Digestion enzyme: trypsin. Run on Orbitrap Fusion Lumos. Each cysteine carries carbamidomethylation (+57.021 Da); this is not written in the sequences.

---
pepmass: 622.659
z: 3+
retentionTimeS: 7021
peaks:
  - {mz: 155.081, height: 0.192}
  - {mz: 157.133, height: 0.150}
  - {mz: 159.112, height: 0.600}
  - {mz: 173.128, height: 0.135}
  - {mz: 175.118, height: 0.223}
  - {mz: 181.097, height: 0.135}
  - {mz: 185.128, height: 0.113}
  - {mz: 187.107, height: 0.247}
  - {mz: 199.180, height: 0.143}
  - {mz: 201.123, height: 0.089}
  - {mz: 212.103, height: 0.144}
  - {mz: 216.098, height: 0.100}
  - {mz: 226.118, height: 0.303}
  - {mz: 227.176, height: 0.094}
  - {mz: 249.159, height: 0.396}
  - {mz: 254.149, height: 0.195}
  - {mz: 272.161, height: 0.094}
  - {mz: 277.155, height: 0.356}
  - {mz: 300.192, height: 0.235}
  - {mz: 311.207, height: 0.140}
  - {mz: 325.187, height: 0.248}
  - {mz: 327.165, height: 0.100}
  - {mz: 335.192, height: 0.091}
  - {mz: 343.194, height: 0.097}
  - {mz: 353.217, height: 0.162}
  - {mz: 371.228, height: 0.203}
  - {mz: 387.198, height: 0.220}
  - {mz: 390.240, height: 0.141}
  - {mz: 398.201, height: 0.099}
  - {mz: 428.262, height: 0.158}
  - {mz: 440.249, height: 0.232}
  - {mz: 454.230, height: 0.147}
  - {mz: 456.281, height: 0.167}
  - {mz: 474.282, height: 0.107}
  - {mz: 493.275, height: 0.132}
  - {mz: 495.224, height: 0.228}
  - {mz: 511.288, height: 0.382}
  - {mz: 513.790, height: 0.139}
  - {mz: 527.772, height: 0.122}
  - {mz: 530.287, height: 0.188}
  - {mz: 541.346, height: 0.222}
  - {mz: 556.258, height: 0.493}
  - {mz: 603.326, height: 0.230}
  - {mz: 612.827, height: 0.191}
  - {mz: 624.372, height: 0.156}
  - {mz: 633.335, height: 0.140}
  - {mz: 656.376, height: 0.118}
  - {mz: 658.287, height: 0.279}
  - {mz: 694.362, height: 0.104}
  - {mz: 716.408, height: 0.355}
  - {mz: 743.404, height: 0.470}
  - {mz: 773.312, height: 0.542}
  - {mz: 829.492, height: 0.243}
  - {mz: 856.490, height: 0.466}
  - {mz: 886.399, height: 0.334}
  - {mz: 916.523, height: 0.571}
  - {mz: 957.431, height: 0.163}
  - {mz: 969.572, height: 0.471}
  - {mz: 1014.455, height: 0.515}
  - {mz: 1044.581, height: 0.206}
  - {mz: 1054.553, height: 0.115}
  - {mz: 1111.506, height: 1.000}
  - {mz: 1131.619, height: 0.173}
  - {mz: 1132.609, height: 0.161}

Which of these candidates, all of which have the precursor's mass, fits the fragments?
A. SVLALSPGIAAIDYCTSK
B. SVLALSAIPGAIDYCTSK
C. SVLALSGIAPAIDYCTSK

It is B, SVLALSAIPGAIDYCTSK. Matched b and y ions by option: 9 for A, 12 for B and 9 for C.

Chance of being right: 0.99
Ion assignments: 159.112: a2 | 187.107: b2 | 226.118: int. PGA | 254.149: int. ALS-H2O | 272.161: int. ALS | 300.192: b3 | 335.192: y3 | 353.217: b4-H2O | 371.228: b4 | 454.230: int. PGAID | 495.224: y4 | 556.258: y10(2+) | 624.372: b7-H2O | 658.287: y5 | 773.312: y6 | 886.399: y7 | 957.431: y8 | 1014.455: y9 | 1111.506: y10